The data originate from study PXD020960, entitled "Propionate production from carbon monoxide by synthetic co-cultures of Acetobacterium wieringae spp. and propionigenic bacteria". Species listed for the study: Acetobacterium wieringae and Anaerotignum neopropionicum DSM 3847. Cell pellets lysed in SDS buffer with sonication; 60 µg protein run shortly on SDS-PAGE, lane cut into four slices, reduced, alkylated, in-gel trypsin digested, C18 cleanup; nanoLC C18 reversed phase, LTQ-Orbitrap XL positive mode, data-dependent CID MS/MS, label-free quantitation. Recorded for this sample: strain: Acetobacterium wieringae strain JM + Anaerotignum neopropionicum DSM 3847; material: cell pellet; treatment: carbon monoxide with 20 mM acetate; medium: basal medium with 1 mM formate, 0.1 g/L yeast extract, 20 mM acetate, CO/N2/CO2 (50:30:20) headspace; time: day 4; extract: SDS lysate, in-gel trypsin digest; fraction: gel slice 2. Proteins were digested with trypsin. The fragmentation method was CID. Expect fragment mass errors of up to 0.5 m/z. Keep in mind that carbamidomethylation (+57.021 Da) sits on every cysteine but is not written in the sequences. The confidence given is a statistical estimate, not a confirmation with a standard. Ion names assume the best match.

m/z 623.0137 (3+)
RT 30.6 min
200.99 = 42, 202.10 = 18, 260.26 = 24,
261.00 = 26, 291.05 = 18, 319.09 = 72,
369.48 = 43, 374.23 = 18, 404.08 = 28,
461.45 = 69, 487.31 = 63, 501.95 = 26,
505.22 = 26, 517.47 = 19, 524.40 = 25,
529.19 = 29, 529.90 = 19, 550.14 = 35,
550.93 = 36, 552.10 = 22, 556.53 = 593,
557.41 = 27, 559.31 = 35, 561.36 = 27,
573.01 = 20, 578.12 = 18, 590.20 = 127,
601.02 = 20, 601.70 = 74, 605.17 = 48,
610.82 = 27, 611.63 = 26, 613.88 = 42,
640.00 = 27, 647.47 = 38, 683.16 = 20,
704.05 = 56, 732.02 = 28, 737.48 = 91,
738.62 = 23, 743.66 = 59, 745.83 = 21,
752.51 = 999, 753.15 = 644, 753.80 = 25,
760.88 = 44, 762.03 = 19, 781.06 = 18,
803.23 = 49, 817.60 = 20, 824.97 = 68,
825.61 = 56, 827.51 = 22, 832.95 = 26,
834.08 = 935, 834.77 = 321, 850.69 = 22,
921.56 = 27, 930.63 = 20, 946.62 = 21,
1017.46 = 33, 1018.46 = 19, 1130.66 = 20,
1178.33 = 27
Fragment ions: 737.48 -> y6, 850.69 -> y7 +I, 921.56 -> y8 +A, 647.47 -> y11^2 +DKE, 752.51 -> y13^2 +PL, 834.08 -> y14^2 +Y, 556.53 -> y14^3, 946.62 -> b8, 1017.46 -> b9 +A, 1130.66 -> b10 +I, 590.20 -> y10^2 or y5, 738.62 -> y6 isotope, 1018.46 -> b9 isotope
First choice: SLYPLDKEAIFESVKK (firm, 99%)
Bond coverage: 6 of 15
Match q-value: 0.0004